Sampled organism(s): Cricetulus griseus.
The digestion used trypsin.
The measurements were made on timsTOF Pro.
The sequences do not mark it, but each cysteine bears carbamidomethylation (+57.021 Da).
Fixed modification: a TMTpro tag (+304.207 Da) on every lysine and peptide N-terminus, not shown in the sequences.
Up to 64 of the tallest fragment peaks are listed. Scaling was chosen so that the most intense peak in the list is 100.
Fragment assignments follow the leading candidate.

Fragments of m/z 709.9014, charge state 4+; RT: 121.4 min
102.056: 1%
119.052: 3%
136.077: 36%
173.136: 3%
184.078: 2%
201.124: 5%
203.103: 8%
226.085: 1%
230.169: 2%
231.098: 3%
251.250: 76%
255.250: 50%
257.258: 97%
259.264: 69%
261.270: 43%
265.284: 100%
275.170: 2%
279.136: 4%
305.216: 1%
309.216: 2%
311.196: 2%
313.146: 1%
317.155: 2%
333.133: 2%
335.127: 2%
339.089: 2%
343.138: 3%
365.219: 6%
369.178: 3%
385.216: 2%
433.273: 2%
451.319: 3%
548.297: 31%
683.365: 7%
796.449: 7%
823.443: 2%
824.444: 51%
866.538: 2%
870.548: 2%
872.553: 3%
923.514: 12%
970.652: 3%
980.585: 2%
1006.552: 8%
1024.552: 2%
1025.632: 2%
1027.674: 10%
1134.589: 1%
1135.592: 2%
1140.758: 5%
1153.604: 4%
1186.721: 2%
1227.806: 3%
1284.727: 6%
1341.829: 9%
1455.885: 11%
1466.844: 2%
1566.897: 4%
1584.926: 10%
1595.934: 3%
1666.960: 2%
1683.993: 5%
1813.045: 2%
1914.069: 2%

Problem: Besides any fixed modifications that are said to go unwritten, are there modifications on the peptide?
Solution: No, none to report.

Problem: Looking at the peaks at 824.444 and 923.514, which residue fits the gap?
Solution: The spacing comes out at 99.070. That corresponds to valine (V), residue mass 99.068.

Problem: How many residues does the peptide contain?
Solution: Its length is 19 residues.

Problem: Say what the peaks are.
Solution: 451.319 = y1 | 970.652 = y3 | 1027.674 = y4 | 1140.758 = y5 | 1227.806 = y6 | 1341.829 = y8 | 1455.885 = y9 | 1584.926 = y10 | 1683.993 = y11 | 1813.045 = y12 | 1914.069 = y13 | 433.273 = b2 | 548.297 = b3 | 824.444 = b5 | 923.514 = b6 | 1024.552 = b7 | 1153.604 = b8 | 1566.897 = y10-18 | 1666.960 = y11-17 | 1006.552 = b7-18 | 1135.592 = b8-18 | 796.449 = a5 | 102.056 = immonium E | 136.077 = immonium Y | 305.216 = whole tag

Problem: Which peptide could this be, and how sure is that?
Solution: GADYLVTEVENGGSLGSKK - confident

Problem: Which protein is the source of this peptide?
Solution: Pyruvate kinase (H671_4g13041, A0A098KXC0), residues 295 to 313; number of other genes with the same peptide: 2.